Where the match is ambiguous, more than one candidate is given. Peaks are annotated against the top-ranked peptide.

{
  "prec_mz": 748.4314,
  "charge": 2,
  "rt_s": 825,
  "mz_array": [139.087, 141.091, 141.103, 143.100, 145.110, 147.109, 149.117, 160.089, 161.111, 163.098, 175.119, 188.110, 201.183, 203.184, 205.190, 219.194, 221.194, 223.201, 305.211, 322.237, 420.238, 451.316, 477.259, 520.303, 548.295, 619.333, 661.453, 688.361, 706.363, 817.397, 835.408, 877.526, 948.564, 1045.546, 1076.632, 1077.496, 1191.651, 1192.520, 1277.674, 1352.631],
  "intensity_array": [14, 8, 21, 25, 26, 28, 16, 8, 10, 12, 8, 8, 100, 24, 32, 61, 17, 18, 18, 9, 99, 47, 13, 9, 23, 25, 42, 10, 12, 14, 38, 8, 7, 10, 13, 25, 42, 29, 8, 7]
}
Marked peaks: y1 451.316; y3 661.453; y5 877.526; y6 948.564; b1 420.238; b2 477.259; b3 548.295; b4 619.333; b5 706.363; b6 835.408; b8 1045.546; b6-H2O 817.397; a3 520.303; intact tag 305.211
Candidate sequences:
1. [+304.2054]-DGAASEPLK[+304.2054] - almost certain, 99%
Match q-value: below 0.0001
Source protein: Si:ch211-137a8.4 (A0A3Q1GQ58)
Location: 205-213
Neutral mass: 1494.848 Da

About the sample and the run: The origin of the sample is Acanthochromis polyacanthus. Experimental condition: material: whole brain; time: juvenile, 5 weeks old; extract: protein, tryptic peptides, SCX fractionated; mixed channels: control and elevated CO2 (short-term, long-term, inter-generational) for sensitive and tolerant parental phenotypes. Protease used: trypsin. Instrument = Q Exactive HF.